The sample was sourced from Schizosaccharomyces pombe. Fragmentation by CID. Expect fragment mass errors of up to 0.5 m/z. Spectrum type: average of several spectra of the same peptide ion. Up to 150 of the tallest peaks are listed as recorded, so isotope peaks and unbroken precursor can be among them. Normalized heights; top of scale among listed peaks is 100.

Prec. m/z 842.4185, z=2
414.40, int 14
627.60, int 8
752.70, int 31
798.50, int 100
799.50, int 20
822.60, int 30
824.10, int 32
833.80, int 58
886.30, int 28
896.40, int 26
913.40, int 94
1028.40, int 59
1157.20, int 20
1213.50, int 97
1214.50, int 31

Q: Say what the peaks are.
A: {"798.50": "y7", "1213.50": "b11", "913.40": "y8", "1028.40": "y9", "833.80": "prec-H2O^2+", "1214.50": "b11 13C", "886.30": "b8", "896.40": "y8-NH3", "799.50": "y7 13C", "1157.20": "y10", "414.40": "b4"}

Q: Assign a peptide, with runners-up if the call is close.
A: AVNELEDDNGRPLNK, 99%

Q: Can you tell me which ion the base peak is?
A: Ion y7 is the peak at m/z 798.50: the last 7 residues (NGRPLNK), charge 1+.

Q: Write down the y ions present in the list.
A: y7, y8, y9 and y10.

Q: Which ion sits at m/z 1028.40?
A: The peak at m/z 1028.40 belongs to y9, i.e. the last 9 residues (DDNGRPLNK), charge 1+.